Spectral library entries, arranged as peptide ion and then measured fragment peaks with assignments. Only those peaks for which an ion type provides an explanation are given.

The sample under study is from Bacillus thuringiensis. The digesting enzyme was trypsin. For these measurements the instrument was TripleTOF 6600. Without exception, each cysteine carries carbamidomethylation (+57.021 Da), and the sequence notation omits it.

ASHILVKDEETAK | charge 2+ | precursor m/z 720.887
(129.101, 11) [y1-H2O]; (131.082, 5) [a2]; (147.113, 8) [y1];
(159.077, 5) [b2]; (278.123, 12) [b3-H2O]; (296.135, 15) [b3];
(341.257, 5) [int(LVK)]; (409.216, 18) [b4]; (448.238, 6) [y4];
(522.301, 19) [b5]; (577.278, 5) [y5]; (621.375, 17) [b6];
(674.311, 5) [y6-H2O]; (820.409, 12) [y7]; (919.469, 13) [y8];
(1032.561, 42) [y9]; (1122.576, 3) [b10]; (1145.629, 21) [y10];
(1223.629, 3) [b11]; (1282.704, 6) [y11]; (1440.767, 100) [p]
Confidence: high, 99%

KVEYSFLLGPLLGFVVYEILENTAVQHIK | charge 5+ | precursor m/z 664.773
(120.081, 54) [imm. F]; (136.076, 53) [imm. Y]; (397.253, 34) [y3];
(525.314, 30) [y4]; (607.311, 24) [b5]; (624.379, 39) [y5];
(695.422, 38) [y6]; (754.378, 83) [b6]; (796.471, 40) [y7];
(839.470, 24) [a7]; (867.461, 100) [b7]; (910.507, 62) [y8];
(980.536, 34) [b8]; (1037.565, 31) [b9]; (1039.552, 77) [y9];
(1135.609, 20) [y10-NH3]; (1152.628, 58) [y10]; (1247.703, 32) [b11];
(1265.726, 43) [y11]
Confidence: high, 99%